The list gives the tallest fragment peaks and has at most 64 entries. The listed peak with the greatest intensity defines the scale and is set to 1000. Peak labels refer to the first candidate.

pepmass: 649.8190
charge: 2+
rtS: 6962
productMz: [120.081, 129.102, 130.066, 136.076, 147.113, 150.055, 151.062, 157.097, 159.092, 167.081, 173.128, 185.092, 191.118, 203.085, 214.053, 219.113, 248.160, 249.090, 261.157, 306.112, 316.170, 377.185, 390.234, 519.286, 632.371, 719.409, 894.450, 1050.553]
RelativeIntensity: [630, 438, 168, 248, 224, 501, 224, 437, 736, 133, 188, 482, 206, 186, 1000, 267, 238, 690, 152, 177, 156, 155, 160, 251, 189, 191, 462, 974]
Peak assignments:
m/z 120.081: imm(F)
m/z 129.102: y1-H2O
m/z 147.113: y1
m/z 157.097: internal GV
m/z 185.092: b2-CH4SO
m/z 248.160: y2
m/z 249.090: b2
m/z 306.112: b3
m/z 390.234: y4
m/z 894.450: y8
m/z 1050.553: y10
Best match: TM(ox)GVDFIEAATK (99%)
Precursor error: +0.8 ppm
Neutral mass: 1297.623 Da
Residues the ladder does not order: T1-M2, D5-E8

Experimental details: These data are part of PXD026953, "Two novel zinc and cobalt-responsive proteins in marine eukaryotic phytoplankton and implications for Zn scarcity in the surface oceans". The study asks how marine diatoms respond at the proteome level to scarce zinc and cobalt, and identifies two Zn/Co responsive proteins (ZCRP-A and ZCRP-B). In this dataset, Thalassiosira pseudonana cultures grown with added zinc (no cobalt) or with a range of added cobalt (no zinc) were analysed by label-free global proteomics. The sample: organism: Thalassiosira pseudonana; strain: CCMP1335; material: whole cells; treatment: zinc added (no cobalt); time: log phase; medium: EDTA-buffered trace metal seawater medium. For digestion, trypsin was used. The measurements were made on Q Exactive.